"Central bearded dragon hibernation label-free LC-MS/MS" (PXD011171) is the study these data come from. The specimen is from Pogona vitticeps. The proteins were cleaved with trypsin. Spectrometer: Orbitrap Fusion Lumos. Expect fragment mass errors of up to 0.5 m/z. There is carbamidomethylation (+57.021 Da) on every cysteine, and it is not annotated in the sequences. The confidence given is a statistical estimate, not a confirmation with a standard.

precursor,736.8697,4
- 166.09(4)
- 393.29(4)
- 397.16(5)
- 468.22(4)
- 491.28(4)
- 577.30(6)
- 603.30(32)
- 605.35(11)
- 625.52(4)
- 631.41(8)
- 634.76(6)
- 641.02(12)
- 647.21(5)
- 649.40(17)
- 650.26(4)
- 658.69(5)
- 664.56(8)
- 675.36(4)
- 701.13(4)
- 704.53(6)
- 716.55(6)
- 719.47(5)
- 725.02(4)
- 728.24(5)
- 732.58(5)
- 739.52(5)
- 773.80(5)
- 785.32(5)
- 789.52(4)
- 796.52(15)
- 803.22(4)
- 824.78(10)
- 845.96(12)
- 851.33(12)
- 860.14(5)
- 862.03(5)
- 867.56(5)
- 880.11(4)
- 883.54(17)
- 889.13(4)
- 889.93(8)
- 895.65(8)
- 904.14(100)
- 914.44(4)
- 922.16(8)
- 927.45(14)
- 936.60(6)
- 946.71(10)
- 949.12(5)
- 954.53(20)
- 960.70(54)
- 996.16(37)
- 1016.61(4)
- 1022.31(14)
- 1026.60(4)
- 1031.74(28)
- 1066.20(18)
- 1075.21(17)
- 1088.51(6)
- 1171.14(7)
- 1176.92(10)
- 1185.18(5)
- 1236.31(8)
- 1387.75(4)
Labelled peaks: 166.09 y1 +F, 393.29 y3 +IN, 649.40 y6 +GKA, 796.52 y7 +F, 883.54 y8 +S, 954.53 y9 +A, 1022.31 y19++, 397.16 b3 +VCH, 468.22 b4 +A, 605.35 b5 +H, 904.14 b16++, 603.30 b16+++, 960.70 b17++ +L, 641.02 b17+++, 996.16 b18++ +A, 1031.74 b19++ +A, 1075.21 b20++ +S, 1176.92 b22++ +FG, 927.45 b26+++, 631.41 y6-H2O, 936.60 y9-H2O, 1066.20 b20-H2O++, 577.30 a5, 650.26 y6 isotope
Top candidate: VCHAHPTVSEAFREANLAASFGKAINF (prob. 99%)
Error: +1.6 ppm | Explained intensity: 66% | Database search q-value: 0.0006 | Taxon: Pogona vitticeps | Observed mass: 2943.450 Da | Order taken from the database: V1-H3, P6-V8, S9-N16, K23-A24, I25-N26